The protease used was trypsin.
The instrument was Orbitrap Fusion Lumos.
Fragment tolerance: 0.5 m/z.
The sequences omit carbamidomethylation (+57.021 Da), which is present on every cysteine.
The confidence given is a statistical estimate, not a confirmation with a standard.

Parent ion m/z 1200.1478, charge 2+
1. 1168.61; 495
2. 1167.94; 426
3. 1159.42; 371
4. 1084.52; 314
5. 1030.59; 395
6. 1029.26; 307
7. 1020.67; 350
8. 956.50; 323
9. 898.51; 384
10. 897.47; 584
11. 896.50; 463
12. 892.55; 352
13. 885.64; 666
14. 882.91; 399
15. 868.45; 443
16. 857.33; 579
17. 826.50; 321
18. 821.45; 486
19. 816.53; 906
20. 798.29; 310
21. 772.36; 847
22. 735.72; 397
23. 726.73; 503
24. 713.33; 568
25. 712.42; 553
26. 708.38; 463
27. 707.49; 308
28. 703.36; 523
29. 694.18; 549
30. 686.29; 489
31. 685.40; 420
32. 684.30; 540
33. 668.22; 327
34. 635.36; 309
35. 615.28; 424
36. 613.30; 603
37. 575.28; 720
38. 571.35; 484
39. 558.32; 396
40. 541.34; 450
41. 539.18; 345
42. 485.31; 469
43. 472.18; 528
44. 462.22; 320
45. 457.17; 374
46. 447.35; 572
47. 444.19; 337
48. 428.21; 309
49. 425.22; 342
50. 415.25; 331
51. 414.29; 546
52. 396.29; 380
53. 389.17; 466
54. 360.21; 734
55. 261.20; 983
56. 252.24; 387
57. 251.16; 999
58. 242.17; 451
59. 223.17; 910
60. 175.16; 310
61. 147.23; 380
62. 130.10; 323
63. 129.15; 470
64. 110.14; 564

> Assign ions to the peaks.
261.20: y2
816.53: y7
772.36: b7
360.21: y3
575.28: y5
447.35: y4
110.14: H immonium
703.36: y6
129.15: y1-H2O
389.17: b4
1030.59: y9
147.23: y1
956.50: b9
1084.52: b10
635.36: b6

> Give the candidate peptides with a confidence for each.
ALM[Oxidation]GFVHLAQGDITILQQSVNK 90%

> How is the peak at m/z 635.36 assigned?
The signal at m/z 635.36 is annotated b6: the first 6 residues (ALMGFV), charge 1+.

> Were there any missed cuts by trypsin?
Zero missed sites.